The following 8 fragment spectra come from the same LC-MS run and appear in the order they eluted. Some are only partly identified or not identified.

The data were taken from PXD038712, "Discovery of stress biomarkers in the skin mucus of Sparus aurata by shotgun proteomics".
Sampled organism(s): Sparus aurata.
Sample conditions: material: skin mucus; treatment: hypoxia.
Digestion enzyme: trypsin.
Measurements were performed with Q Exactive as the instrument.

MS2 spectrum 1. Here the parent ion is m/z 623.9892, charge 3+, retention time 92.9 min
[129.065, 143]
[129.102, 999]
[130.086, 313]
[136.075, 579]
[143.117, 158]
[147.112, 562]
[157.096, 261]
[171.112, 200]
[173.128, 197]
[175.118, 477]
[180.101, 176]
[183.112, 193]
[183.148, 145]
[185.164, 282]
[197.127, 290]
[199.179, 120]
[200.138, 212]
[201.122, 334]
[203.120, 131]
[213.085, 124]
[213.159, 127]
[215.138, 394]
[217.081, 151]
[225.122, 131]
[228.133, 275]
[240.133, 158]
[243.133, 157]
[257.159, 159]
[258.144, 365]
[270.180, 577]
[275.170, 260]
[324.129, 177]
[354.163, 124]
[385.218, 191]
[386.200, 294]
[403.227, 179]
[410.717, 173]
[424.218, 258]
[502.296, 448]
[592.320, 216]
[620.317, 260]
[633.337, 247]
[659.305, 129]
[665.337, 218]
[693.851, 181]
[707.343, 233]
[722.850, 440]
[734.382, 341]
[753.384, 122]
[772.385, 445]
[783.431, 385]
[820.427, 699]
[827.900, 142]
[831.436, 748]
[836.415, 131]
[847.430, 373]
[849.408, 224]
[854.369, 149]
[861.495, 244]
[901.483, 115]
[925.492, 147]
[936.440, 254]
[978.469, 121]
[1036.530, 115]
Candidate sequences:
1. LGLGHNLDLSDTMVQQK picked at isotope +1: 99%
Protein: protein kinase C (PKN2, A0A671XPI9)
Assignments: y1 (147.112), y2 (275.170), y3 (403.227), y4 (502.296), y5 (633.337), y6 (734.382), y7 (849.408), y8 (936.440), b2 (171.112), b6 (592.320), b8 (820.427), b8++ (410.717), y1-H2O (129.102), y1-NH3 (130.086), y2-H2O (257.159), y2-NH3 (258.144), y3-H2O (385.218), y3-NH3 (386.200), a2 (143.117), int GLG (228.133)

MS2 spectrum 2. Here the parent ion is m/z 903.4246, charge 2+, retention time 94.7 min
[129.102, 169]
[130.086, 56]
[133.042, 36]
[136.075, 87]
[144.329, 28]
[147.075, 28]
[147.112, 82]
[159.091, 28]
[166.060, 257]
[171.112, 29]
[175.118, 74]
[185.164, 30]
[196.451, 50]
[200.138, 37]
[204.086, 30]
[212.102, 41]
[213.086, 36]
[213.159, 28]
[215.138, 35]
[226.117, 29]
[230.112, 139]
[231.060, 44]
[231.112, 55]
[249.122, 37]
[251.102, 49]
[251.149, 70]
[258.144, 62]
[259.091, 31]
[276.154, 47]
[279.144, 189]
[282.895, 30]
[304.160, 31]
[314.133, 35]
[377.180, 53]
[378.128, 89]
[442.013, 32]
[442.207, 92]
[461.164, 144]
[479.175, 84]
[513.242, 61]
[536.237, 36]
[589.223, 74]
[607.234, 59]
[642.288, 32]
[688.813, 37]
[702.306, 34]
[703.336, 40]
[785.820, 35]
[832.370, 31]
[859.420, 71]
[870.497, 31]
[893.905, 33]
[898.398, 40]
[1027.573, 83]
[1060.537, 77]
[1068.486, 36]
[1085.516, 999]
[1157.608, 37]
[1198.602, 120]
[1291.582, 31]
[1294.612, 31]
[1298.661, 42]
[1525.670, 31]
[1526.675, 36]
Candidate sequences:
1. DDFTQIPEGVNGVEER picked at isotope +1: 99%
Protein: Dihydropyrimidinase like 3 (dpysl3, A0A671Y1D7)
Assignments: y1 (175.118), y2 (304.160), y6 (703.336), y8 (859.420), y10 (1085.516), y11 (1198.602), b2 (231.060), b3 (378.128), b4 (479.175), b5 (607.234), y10-NH3 (1068.486), b4-H2O (461.164), b5-H2O (589.223), b6-H2O (702.306), p-H2O++ (893.905), int TQ-H2O (212.102), int TQ (230.112), int FT-H2O (231.112), int FT (249.122), int EE (259.091), int FTQ (377.180)

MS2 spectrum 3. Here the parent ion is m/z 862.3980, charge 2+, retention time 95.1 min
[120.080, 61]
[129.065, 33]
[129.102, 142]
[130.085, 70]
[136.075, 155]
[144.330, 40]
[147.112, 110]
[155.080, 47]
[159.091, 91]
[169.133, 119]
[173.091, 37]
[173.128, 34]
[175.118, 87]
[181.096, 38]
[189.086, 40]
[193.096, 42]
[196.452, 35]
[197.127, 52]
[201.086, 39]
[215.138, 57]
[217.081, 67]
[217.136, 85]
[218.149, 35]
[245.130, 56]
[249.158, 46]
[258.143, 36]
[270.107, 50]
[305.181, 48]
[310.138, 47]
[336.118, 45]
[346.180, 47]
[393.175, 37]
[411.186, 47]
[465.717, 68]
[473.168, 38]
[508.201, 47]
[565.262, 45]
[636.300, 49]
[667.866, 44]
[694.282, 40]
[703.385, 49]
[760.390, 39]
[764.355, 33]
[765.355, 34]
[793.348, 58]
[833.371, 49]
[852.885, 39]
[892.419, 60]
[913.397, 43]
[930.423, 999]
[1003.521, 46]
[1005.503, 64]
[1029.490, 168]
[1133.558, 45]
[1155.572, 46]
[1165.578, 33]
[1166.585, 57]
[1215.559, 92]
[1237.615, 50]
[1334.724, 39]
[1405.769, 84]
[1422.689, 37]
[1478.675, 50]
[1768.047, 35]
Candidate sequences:
1. LMTDEQLQQAMESAK picked at isotope +1: 90%
Protein: Mitochondrial ribosomal protein S22 (MRPS22, A0A671VUU2)
Assignments: y1 (147.112), y2 (218.149), y3 (305.181), y5 (565.262), y6 (636.300), y7 (764.355), y8 (892.419), y9 (1005.503), y10 (1133.558), y13 (1478.675), b2 (245.130), b3 (346.180), y1-H2O (129.102), y1-NH3 (130.085), a2 (217.136), p-H2O++ (852.885), y7 isotope (765.355)

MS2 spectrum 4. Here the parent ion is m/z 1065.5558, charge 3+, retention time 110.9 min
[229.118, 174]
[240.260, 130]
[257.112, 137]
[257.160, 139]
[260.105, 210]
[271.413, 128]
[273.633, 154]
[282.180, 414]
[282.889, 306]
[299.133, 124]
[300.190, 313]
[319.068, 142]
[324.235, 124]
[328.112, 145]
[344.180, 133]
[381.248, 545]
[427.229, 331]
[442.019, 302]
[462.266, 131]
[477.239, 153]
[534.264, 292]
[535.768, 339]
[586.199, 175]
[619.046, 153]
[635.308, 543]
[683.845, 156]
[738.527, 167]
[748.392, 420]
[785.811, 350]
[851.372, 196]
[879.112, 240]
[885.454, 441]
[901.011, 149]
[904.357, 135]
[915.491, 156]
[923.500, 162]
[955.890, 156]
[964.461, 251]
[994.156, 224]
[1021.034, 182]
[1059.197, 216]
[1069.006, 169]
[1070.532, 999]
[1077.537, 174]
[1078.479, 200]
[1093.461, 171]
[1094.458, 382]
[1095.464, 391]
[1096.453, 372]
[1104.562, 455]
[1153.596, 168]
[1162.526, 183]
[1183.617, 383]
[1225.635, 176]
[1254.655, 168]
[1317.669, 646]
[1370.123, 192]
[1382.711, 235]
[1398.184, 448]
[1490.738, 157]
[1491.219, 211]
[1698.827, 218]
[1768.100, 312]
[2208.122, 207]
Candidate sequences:
1. VLSVC[+57.0215]PSNKPAIVEAGGMQALGQHLTGSSQR picked at isotope +2: 99%
Protein: Junction plakoglobin (JUP, A0A671VSV9)
Assignments: y4 (477.239), y5 (534.264), y6 (635.308), y7 (748.392), y8 (885.454), y10 (1070.532), y10++ (535.768), y11 (1183.617), y12 (1254.655), y13 (1382.711), y17 (1698.827), y22 (2208.122), y22++ (1104.562), y24++ (1225.635), y26++ (1317.669), y29++ (1490.738), y29+++ (994.156), b3 (300.190), b11 (1153.596), b3-H2O (282.180), b4-H2O (381.248), p-NH3+++ (1059.197), int VE (229.118), int VC[+57.0215] (260.105), int PSN (299.133), int PSNK (427.229)

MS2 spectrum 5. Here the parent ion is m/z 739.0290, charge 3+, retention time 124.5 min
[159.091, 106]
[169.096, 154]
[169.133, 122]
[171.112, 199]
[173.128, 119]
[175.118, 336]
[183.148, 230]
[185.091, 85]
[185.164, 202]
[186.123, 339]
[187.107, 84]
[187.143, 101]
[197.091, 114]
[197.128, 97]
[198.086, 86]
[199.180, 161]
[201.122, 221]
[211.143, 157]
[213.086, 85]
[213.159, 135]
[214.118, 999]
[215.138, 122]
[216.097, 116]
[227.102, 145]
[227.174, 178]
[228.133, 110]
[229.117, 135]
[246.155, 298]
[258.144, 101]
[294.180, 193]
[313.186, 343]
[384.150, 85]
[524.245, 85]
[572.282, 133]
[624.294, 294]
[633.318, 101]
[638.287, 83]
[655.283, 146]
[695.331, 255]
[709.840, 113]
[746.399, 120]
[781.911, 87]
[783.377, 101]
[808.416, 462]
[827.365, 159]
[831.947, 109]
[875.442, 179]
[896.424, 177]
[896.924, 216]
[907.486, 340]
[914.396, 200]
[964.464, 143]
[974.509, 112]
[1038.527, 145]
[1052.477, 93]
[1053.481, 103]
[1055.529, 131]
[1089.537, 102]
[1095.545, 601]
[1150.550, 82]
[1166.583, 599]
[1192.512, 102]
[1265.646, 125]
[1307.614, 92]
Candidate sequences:
1. LVN[+0.9840]TINPGGRFMSTAMYDAR: 35%
2. LVNTINPGGRFMSTAMYDAR picked at isotope +1: 35%
3. LVNTIN[+0.9840]PGGRFMSTAMYDAR: 20%
Either deamidation, or the instrument picked a heavier isotope.
Assignments, assuming the first: y1 (175.118), y2 (246.155), y4 (524.245), y5 (655.283), y7 (827.365), y8 (914.396), y10 (1192.512), b2 (213.159), a2 (185.164)

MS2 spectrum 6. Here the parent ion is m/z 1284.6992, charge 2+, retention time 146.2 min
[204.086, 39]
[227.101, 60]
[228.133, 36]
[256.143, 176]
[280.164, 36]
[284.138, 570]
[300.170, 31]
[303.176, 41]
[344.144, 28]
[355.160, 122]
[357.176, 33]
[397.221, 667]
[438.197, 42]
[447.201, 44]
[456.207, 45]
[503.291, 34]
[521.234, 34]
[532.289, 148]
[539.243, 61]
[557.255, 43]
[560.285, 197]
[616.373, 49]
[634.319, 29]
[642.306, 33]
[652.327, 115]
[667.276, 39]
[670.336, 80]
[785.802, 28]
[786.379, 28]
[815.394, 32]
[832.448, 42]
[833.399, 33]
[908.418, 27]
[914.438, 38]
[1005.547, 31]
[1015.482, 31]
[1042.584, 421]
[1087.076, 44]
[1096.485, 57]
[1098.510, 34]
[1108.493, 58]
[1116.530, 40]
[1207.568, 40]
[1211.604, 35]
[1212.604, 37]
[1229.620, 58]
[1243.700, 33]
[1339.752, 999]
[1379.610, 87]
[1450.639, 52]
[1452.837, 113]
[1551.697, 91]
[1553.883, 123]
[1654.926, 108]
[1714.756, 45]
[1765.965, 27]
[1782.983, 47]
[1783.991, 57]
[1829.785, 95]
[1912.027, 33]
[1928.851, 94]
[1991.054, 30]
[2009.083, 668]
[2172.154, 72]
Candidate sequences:
1. PWLYPEQTTLPSIPLSELSIQR: 90%
Protein: START domain-containing protein 10 (STARD10, A0A671VT45)
Assignments: y2 (303.176), y4 (503.291), y5 (616.373), y7 (832.448), y9 (1042.584), y12 (1339.752), y13 (1452.837), y14 (1553.883), y15 (1654.926), y16 (1782.983), y17 (1912.027), y18 (2009.083), y19 (2172.154), b2 (284.138), b3 (397.221), b4 (560.285), b6 (786.379), b7 (914.438), b8 (1015.482), b9 (1116.530), b10 (1229.620), y16-NH3 (1765.965), y18-H2O (1991.054), b9-H2O (1098.510), b10-H2O (1211.604), a2 (256.143), a4 (532.289), int PE (227.101), int WL (300.170), int PEQ (355.160), int PEQT (456.207), int PEQTT (557.255), int PEQTTL (670.336), b10-H2O isotope (1212.604), y16 isotope (1783.991)

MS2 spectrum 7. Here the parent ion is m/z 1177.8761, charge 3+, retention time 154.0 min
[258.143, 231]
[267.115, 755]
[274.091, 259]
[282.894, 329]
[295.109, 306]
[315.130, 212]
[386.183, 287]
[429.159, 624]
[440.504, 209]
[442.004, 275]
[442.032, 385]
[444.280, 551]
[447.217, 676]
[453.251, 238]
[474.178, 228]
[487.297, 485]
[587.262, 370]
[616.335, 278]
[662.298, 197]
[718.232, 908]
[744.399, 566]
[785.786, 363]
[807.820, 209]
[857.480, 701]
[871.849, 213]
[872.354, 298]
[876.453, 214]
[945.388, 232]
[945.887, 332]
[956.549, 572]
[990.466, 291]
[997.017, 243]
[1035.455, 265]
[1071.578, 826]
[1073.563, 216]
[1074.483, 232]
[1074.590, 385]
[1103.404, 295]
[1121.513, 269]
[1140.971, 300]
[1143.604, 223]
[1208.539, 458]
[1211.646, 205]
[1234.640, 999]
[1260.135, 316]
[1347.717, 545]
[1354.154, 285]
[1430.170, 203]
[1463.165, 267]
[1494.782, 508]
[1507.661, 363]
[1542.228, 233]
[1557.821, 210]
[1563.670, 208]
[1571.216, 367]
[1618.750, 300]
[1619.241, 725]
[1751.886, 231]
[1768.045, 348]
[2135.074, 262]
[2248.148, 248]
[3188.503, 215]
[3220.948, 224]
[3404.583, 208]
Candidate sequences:
1. MYPTDDC[+57.0215]EPC[+57.0215]KPGEVEQFLYDVIQEALQR picked at isotope +1: 90%
Protein: Glycogen debranching enzyme (AGL, A0A671UFB2)
Assignments: y4 (487.297), y5 (616.335), y6 (744.399), y7 (857.480), y8 (956.549), y9 (1071.578), y10 (1234.640), y11 (1347.717), y12 (1494.782), y14 (1751.886), y14++ (876.453), y21++ (1260.135), y27++ (1618.750), b2 (295.109), a2 (267.115), int PC[+57.0215]K (386.183), int PTDD (429.159), int PTDDC[+57.0215]E (718.232), y27++ isotope (1619.241)

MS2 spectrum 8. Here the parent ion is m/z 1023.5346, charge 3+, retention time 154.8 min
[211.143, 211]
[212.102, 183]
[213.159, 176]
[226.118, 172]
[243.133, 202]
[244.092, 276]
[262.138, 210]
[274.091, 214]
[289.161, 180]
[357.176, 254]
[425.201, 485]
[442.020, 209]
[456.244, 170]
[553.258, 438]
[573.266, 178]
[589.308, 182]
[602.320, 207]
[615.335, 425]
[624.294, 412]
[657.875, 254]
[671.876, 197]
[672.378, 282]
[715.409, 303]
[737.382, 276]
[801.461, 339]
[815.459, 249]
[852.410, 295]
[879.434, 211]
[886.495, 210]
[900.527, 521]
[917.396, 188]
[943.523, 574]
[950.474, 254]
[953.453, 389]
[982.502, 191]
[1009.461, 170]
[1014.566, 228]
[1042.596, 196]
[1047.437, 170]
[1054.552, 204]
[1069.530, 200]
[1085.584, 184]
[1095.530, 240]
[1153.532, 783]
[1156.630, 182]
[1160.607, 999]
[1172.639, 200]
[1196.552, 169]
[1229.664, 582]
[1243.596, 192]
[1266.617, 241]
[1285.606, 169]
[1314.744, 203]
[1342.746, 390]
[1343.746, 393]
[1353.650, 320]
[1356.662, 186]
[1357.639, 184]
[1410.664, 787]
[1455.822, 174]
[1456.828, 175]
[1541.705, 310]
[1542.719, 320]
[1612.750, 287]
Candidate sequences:
1. FGRLDVLVNSAGILAMGSIEATDLAQYDK picked at isotope +1: 99%
Protein: Zgc:101858 (zgc:101858, A0A671XMP5)
Assignments: y2 (262.138), y3 (425.201), y4 (553.258), y5 (624.294), y6 (737.382), y7 (852.410), y8 (953.453), y10 (1153.532), y11 (1266.617), y12 (1353.650), y13 (1410.664), y14 (1541.705), y15 (1612.750), b5 (589.308), b7 (801.461), b8 (900.527), b9 (1014.566), b11 (1172.639), b12 (1229.664), b12++ (615.335), b13 (1342.746), b13++ (671.876), b14 (1455.822), a13 (1314.744), int VL (213.159), int IE (243.133), b13++ isotope (672.378), b13 isotope (1343.746), b14 isotope (1456.828), y14 isotope (1542.719)